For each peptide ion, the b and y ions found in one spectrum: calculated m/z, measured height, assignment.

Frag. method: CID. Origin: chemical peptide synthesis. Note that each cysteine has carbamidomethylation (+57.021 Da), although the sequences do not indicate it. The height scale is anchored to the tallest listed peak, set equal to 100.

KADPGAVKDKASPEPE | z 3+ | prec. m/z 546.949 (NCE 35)
158.087/1 <b3^2>
200.139/1 <b2>
206.613/1 <b4^2>
235.124/1 <b5^2>
245.113/98 <y2>
270.642/1 <b6^2>
315.166/43 <b3>
320.177/1 <b7^2>
374.156/1 <y3>
379.190/1 <y7^2>
384.224/1 <b8^2>
412.219/1 <b4>
436.703/2 <y8^2>
441.738/2 <b9^2>
469.241/1 <b5>
471.209/6 <y4>
500.751/4 <y9^2>
505.785/3 <b10^2>
550.285/2 <y10^2>
558.241/4 <y5>
614.314/2 <y12^2>
629.278/2 <y6>
633.346/6 <b13^2>
639.346/13 <b7>
662.841/69 <y13^2>
697.867/100 <b14^2>
720.354/13 <y14^2>
746.394/6 <b15^2>
755.873/68 <y15^2>
757.373/25 <y7>
767.441/3 <b8>
872.400/10 <y8>
882.468/2 <b9>
1000.495/3 <y9>
1010.563/1 <b10>
1081.600/26 <b11>
1099.563/1 <y10>
1168.632/1 <b12>
1170.600/1 <y11>
1227.622/1 <y12>
1324.674/1 <y13>

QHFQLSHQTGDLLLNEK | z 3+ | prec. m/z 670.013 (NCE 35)
266.125/2 <b2>
271.130/1 <b4^2>
276.155/3 <y2>
327.672/1 <b5^2>
371.188/1 <b6^2>
390.198/28 <y3>
413.193/5 <b3>
422.742/4 <y7^2>
501.777/3 <y9^2>
503.282/40 <y4>
503.746/40 <b8^2>
541.252/7 <b4>
554.270/3 <b9^2>
565.806/16 <y10^2>
582.781/1 <b10^2>
616.366/36 <y5>
634.336/38 <y11^2>
640.294/10 <b11^2>
654.336/3 <b5>
677.852/29 <y12^2>
696.836/2 <b12^2>
729.451/27 <y6>
734.394/38 <y13^2>
741.368/3 <b6>
753.378/9 <b13^2>
798.423/23 <y14^2>
809.920/7 <b14^2>
844.477/11 <y7>
871.957/100 <y15^2>
878.427/1 <b7>
901.499/53 <y8>
931.463/9 <b16^2>
940.487/1 <y16^2>
1002.547/46 <y9>
1006.485/1 <b8>
1130.605/11 <y10>
1164.554/1 <b10>
1267.664/1 <y11>
1354.696/1 <y12>

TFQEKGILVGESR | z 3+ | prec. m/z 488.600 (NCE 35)
175.119/24 <y1>
196.100/1 <y3^2>
224.611/1 <y4^2>
249.123/15 <b2>
262.151/8 <y2>
274.145/22 <y5^2>
317.663/4 <b5^2>
330.687/14 <y6^2>
346.174/1 <b6^2>
377.182/4 <b3>
387.229/4 <y7^2>
391.194/12 <y3>
402.716/13 <b7^2>
448.215/100 <y4>
459.258/36 <b8^2>
479.788/51 <y9^2>
506.225/4 <b4>
508.792/43 <b9^2>
537.303/9 <b10^2>
544.309/11 <y10^2>
547.283/42 <y5>
608.338/97 <y11^2>
634.320/8 <b5>
645.340/6 <b12^2>
660.367/13 <y6>
691.341/4 <b6>
773.452/1 <y7>
804.425/20 <b7>
830.473/4 <y8>
917.509/21 <b8>
958.568/1 <y9>
1016.578/1 <b9>
1073.599/1 <b10>

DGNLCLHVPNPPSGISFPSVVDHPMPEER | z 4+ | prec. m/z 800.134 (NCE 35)
287.099/3 <b3>
299.141/1 <y7^3>
304.162/5 <y2>
331.152/1 <y5^2>
370.506/1 <y9^3>
379.679/1 <y6^2>
400.183/3 <b4>
403.529/1 <y10^3>
432.540/1 <y11^3>
433.204/1 <y3>
448.208/5 <y7^2>
455.216/2 <b8^2>
503.742/3 <b9^2>
530.257/3 <y4>
555.256/2 <y9^2>
560.213/1 <b5>
560.764/19 <b10^2>
580.619/3 <y15^3>
599.626/1 <y16^3>
604.790/1 <y10^2>
609.290/25 <b11^2>
628.637/2 <y17^3>
657.817/8 <b12^2>
660.988/11 <y18^3>
661.297/11 <y5>
673.297/7 <b6>
696.832/19 <y12^2>
701.333/12 <b13^2>
731.353/5 <y20^3>
758.350/11 <y6>
763.704/23 <y21^3>
770.367/21 <y13^2>
786.385/16 <b15^2>
810.356/4 <b7>
813.883/50 <y14^2>
814.062/50 <b23^3>
829.901/6 <b16^2>
846.413/2 <b24^3>
895.409/7 <y7>
898.935/32 <y16^2>
903.436/5 <b17^2>
909.425/24 <b8>
922.444/3 <b26^3>
965.458/3 <b27^3>
971.146/6 <y26^3>
995.478/2 <b19^2>
1006.477/5 <b9>
1008.472/3 <b28^3>
1010.436/2 <y8>
1028.167/3 <y28^3>
1094.546/1 <b21^2>
1096.526/3 <y20^2>
1109.504/1 <y9>
1120.520/100 <b10>
1145.052/5 <y21^2>
1208.573/1 <y10>
1217.573/1 <b11>
1263.116/1 <y23^2>
1269.116/1 <b24^2>
1295.605/1 <y11>
1314.626/1 <b12>
1319.658/1 <y24^2>
1383.162/1 <b26^2>
1392.658/1 <y12>
1399.673/1 <y25^2>
1456.215/1 <y26^2>
1539.726/1 <y13>
1805.864/1 <b17>

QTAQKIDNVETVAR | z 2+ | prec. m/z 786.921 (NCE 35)
230.114/1 <b2>
246.156/4 <y2>
301.151/4 <b3>
345.224/4 <y3>
393.211/1 <b7^2>
429.209/5 <b4>
446.272/24 <y4>
450.233/1 <b8^2>
452.230/1 <y8^2>
508.772/1 <y9^2>
557.304/8 <b5>
564.288/2 <b10^2>
572.820/19 <y10^2>
575.315/22 <y5>
636.849/10 <y11^2>
664.346/2 <b12^2>
670.388/7 <b6>
672.367/24 <y12^2>
674.383/12 <y6>
722.891/8 <y13^2>
785.415/1 <b7>
788.426/8 <y7>
899.458/1 <b8>
903.453/100 <y8>
998.527/3 <b9>
1016.537/93 <y9>
1127.569/5 <b10>
1144.632/32 <y10>
1228.617/1 <b11>
1272.691/8 <y11>
1327.685/2 <b12>
1343.728/7 <y12>
1398.722/3 <b13>
1444.775/1 <y13>

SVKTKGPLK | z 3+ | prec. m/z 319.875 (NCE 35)
147.113/41 <y1>
158.105/1 <b3^2>
179.128/7 <y3^2>
187.108/22 <b2>
207.639/20 <y4^2>
208.629/2 <b4^2>
260.197/15 <y2>
272.676/15 <b5^2>
301.187/36 <b6^2>
322.211/1 <y6^2>
349.713/7 <b7^2>
357.250/24 <y3>
386.258/100 <y7^2>
406.255/89 <b8^2>
414.271/79 <y4>
416.250/14 <b4>
435.792/18 <y8^2>
542.366/3 <y5>
544.345/5 <b5>
601.367/1 <b6>
643.414/3 <y6>
698.420/1 <b7>

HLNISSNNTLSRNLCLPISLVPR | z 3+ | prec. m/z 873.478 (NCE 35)
251.150/2 <b2>
272.172/1 <y2>
286.182/1 <y5^2>
365.193/1 <b3>
371.240/1 <y3>
391.250/1 <y7^2>
478.277/2 <b4>
484.324/1 <y4>
491.241/1 <b9^2>
565.309/1 <b5>
571.356/1 <y5>
584.350/1 <y10^2>
591.299/1 <b11^2>
641.371/1 <y11^2>
652.341/2 <b6>
669.350/1 <b12^2>
684.440/2 <y6>
719.422/2 <y12^2>
726.371/4 <b13^2>
762.938/2 <y13^2>
766.384/2 <b7>
781.493/11 <y7>
782.913/9 <b14^2>
819.480/4 <y14^2>
862.928/6 <b15^2>
880.427/1 <b8>
894.577/3 <y8>
919.471/8 <b16^2>
927.025/2 <y16^2>
967.997/2 <b17^2>
981.475/1 <b9>
984.046/5 <y17^2>
1027.562/12 <y18^2>
1054.608/5 <y9>
1068.055/1 <b19^2>
1071.078/35 <y19^2>
1094.559/1 <b10>
1124.597/1 <b20^2>
1127.620/24 <y20^2>
1167.692/2 <y10>
1181.591/2 <b11>
1184.642/100 <y21^2>
1222.658/1 <b22^2>
1241.184/20 <y22^2>
1281.735/1 <y11>
1437.836/1 <y12>
1451.735/1 <b13>
1524.868/1 <y13>
1837.934/1 <b16>

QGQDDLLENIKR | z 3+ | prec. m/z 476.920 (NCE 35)
152.111/1 <y2^2>
175.119/5 <y1>
186.087/2 <b2>
208.653/2 <y3^2>
265.674/19 <y4^2>
303.214/10 <y2>
314.146/1 <b3>
330.195/45 <y5^2>
386.737/78 <y6^2>
416.298/7 <y3>
429.173/2 <b4>
443.279/100 <y7^2>
500.793/85 <y8^2>
530.341/21 <y4>
544.200/1 <b5>
558.306/49 <y9^2>
622.336/14 <y10^2>
627.820/3 <b11^2>
650.846/9 <y11^2>
657.284/3 <b6>
659.383/31 <y5>
770.368/1 <b7>
772.468/7 <y6>
885.552/1 <y7>
899.411/1 <b8>
1000.579/1 <y8>
1013.453/1 <b9>
1115.605/1 <y9>
1126.537/1 <b10>

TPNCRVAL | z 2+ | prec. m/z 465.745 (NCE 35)
132.102/1 <y1>
199.108/7 <b2>
203.139/7 <y2>
302.207/1 <y3>
309.673/1 <y5^2>
313.151/1 <b3>
315.145/4 <b5^2>
364.679/19 <b6^2>
366.695/15 <y6^2>
400.198/58 <b7^2>
415.221/100 <y7^2>
458.309/6 <y4>
473.181/1 <b4>
618.339/17 <y5>
629.282/5 <b5>
728.351/13 <b6>
732.382/29 <y6>
799.388/6 <b7>
829.435/3 <y7>

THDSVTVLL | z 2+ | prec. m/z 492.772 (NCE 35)
221.090/1 <b4^2>
239.114/1 <b2>
245.186/17 <y2>
321.148/1 <b6^2>
344.254/2 <y3>
354.141/1 <b3>
370.682/10 <b7^2>
427.224/100 <b8^2>
441.173/1 <b4>
442.248/1 <y8^2>
445.302/3 <y4>
540.241/3 <b5>
544.370/1 <y5>
641.289/3 <b6>
740.357/40 <b7>
746.429/1 <y7>
853.441/20 <b8>